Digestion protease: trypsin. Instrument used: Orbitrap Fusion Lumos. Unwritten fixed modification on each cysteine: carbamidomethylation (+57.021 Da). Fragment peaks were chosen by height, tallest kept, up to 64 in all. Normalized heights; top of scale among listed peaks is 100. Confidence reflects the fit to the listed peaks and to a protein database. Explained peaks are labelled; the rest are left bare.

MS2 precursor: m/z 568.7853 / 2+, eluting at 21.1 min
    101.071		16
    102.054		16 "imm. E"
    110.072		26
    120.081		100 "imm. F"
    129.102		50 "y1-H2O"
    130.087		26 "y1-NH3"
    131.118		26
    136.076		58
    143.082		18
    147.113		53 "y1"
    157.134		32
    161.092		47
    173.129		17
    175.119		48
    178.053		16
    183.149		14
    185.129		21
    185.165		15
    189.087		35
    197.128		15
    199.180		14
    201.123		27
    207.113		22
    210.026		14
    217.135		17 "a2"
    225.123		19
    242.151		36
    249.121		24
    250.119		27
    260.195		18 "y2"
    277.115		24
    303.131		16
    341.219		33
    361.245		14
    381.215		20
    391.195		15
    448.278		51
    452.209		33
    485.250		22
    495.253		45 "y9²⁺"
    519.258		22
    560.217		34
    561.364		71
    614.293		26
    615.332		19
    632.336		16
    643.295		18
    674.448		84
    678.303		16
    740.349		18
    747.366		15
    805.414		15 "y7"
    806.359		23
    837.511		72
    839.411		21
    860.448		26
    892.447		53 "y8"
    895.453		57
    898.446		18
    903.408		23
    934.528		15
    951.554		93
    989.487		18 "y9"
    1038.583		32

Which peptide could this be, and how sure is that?
FPSEMVDAIK (prob. 99%)